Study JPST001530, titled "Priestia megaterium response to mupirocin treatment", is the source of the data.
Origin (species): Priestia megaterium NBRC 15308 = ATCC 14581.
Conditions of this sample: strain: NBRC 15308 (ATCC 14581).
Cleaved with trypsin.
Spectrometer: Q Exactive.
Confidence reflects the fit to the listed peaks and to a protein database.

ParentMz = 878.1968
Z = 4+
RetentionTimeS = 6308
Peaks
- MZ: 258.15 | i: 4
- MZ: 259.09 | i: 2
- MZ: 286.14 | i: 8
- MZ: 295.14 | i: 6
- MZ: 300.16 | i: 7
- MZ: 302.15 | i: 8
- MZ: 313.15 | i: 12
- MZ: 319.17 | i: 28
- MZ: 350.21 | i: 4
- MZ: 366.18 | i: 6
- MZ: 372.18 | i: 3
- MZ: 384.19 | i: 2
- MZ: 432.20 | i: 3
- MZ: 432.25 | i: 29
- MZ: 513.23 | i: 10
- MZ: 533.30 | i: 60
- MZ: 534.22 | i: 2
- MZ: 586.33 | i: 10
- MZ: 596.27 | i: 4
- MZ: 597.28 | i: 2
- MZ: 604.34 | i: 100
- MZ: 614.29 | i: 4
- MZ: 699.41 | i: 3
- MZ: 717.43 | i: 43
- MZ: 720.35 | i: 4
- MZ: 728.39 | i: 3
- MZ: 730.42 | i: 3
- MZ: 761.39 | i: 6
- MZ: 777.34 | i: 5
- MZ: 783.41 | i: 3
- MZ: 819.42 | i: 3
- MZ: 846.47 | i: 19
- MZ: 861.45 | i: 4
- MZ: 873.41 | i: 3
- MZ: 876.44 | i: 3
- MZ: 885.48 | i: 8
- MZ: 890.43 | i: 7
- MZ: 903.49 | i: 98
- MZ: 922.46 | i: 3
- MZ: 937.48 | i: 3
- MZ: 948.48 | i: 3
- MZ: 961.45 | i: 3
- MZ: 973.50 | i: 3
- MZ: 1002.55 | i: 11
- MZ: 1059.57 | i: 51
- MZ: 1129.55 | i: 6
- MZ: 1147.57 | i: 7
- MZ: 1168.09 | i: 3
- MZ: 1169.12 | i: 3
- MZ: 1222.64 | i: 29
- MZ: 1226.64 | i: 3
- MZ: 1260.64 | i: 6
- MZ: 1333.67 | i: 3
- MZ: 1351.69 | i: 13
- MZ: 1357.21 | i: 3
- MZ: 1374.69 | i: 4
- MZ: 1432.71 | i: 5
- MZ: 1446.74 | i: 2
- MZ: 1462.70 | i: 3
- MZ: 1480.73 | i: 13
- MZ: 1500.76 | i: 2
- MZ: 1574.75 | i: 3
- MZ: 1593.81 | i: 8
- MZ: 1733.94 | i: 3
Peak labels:
319.17 y3
432.25 y4
533.30 y5
604.34 y6
717.43 y7
846.47 y8
903.49 y9
1002.55 y10
1059.57 y11
1222.64 y12
1351.69 y13
1480.73 y14
1593.81 y15
861.45 y16++
286.14 b3
1432.71 b13
302.15 y3-NH3
586.33 y6-H2O
699.41 y7-H2O
350.21 y7-H2O++
885.48 y9-H2O
1333.67 y13-H2O
1462.70 y14-H2O
258.15 a3
259.09 int EE
295.14 int PQS-H2O
300.16 int GEI
313.15 int PQS
384.19 int APQS
513.23 int PQSAE
First choice: DVAPQSAETYLKELNEKIEEYGVGEIATLSGR, 99%
PTMs: none
Error: +0.2 ppm
Matched intensity: 83%
Bonds covered: 16 of 31
Source protein: 2,3-bisphosphoglycerate-independent phosphoglycerate mutase (gpmI, A0A0B6A9S2)
Protein positions: 154-185
Taxon: Priestia megaterium
Observed mass: 3508.758 Da
Order not fixed by the main ion series: D1-A3, P4-E13, L14-E16, S30-R32